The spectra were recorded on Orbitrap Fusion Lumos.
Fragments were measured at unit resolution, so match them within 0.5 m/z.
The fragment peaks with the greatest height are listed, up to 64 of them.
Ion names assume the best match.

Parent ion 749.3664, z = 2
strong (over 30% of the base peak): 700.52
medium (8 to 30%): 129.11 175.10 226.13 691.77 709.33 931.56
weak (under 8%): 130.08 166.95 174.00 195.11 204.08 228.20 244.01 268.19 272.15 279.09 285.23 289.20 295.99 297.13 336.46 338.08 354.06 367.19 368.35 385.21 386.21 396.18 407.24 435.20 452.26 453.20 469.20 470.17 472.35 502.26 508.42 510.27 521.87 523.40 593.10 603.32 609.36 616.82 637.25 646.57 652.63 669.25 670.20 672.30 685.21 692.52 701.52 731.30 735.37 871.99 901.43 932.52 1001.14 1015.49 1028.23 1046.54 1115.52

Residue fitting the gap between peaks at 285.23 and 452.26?
Between the peaks lies a gap of 167.03, matching serine (S) with phosphorylation, for which the residue mass is 167.00.

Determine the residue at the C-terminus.
R, that is, arginine.

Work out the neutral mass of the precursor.
The m/z less the proton mass (1.00728), all multiplied by 2, is 1496.718 Da.

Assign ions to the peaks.
175.10 = y(1) +R | 385.21 = y(3) +PL | 472.35 = y(4) +S | 603.32 = y(5) +M | 931.56 = y(9) | 1046.54 = y(10) +D | 285.23 = b(2) +RK | 452.26 = b(3) +S[Phospho] | 368.35 = y(3)-NH3 | 1115.52 = y(11)-H3PO4 | 268.19 = b(2)-NH3 | 435.20 = b(3)-NH3 | 469.20 = b(4)-H3PO4 | 1015.49 = b(10)-H3PO4 | 129.11 = a(1) | 700.52 = precursor-H3PO4++ | 932.52 = y(9) isotope

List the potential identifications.
- RKS[Phospho]DASAVMSPLR - 95%